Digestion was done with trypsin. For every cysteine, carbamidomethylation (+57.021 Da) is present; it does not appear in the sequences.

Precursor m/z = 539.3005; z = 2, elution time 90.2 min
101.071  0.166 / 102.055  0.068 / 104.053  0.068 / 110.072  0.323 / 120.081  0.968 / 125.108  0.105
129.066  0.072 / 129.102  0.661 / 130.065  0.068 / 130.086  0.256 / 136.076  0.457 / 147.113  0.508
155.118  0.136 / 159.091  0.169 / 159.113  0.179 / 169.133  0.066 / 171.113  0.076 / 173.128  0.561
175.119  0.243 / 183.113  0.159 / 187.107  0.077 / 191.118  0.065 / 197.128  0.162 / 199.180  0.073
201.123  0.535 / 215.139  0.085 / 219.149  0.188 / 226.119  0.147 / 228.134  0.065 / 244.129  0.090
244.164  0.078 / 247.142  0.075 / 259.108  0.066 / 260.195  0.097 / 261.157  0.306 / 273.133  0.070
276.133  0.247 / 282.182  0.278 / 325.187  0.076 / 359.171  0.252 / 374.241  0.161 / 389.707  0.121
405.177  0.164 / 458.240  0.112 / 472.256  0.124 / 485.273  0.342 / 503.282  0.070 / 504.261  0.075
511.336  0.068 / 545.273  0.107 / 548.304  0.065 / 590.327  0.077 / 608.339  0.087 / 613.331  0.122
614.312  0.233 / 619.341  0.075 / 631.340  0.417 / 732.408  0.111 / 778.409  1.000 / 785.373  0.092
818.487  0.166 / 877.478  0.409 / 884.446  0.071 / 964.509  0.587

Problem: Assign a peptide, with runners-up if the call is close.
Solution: LSVFQT(+27.99)INK
P(correct): 90%

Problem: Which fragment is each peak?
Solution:
y6 778.409
immonium F 120.081
y1-H2O 129.102
y8 964.509
a2 173.128
b2 201.123
y1 147.113
y5 631.340
y7 877.478
y4-H2O 485.273
y2 261.157
b3-H2O 282.182
y1-NH3 130.086
int(FQ) 276.133
y5-NH3 614.312
int(VF-CO) 219.149
int(SV-CO) 159.113
immonium Q 101.071
int(FQT(+27.99)) 405.177
y3 374.241
b2-H2O 183.113
y5-H2O 613.331
y6++ 389.707
y2-NH3 244.129
int(SV) 187.107
int(VF) 247.142
y4 503.282
int(IN) 228.134